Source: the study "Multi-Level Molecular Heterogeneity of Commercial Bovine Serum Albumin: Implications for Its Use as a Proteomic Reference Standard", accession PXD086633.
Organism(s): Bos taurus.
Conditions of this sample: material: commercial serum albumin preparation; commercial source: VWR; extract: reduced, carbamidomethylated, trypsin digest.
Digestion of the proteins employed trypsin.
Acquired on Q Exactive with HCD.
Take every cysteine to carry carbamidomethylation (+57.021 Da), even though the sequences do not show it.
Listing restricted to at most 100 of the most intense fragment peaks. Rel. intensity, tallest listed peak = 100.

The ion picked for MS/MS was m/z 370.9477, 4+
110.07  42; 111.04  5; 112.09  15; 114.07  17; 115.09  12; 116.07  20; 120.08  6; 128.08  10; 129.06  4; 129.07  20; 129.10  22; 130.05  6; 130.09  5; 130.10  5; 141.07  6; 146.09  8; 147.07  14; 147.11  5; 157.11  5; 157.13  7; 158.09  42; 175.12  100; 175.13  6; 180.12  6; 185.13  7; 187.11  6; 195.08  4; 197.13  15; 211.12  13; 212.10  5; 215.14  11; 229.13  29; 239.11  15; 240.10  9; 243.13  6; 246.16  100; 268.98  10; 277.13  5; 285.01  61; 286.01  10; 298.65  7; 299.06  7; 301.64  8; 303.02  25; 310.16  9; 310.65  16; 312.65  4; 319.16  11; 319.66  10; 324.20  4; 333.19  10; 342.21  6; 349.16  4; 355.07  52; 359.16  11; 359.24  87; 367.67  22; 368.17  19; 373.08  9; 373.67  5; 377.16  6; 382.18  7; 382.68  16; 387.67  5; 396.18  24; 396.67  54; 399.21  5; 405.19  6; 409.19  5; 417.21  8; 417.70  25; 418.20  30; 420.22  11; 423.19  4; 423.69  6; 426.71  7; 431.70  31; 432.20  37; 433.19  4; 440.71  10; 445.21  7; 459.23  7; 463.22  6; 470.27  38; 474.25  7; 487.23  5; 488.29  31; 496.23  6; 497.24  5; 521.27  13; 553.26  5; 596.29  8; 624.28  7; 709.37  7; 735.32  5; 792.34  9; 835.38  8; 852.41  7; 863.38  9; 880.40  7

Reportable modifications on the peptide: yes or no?
No modification to report.

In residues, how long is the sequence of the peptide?
It contains 13 residues.

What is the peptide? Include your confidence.
QQHSRDGALELAR, 99%

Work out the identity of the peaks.
175.12: y1
246.16: y2
359.24: y3
180.12: y3 2+
488.29: y4
319.16: b5 2+
405.19: b7 2+
880.40: b8
440.71: b8 2+
157.11: y1-H2O
158.09: y1-NH3
342.21: y3-NH3
470.27: y4-H2O
239.11: b2-H2O
240.10: b2-NH3
377.16: b3-NH3
310.16: b5-H2O 2+
310.65: b5-NH3 2+
735.32: b6-NH3
367.67: b6-H2O 2+
368.17: b6-NH3 2+
792.34: b7-NH3
396.18: b7-H2O 2+
396.67: b7-NH3 2+
863.38: b8-NH3
431.70: b8-H2O 2+
432.20: b8-NH3 2+
553.26: b10-NH3 2+
229.13: a2
852.41: a8
129.07: internal-GA
157.13: internal-AL-CO
185.13: internal-AL
215.14: internal-LE-CO
243.13: internal-LE
496.23: internal-HSRD
110.07: imm H
112.09: imm R-NH3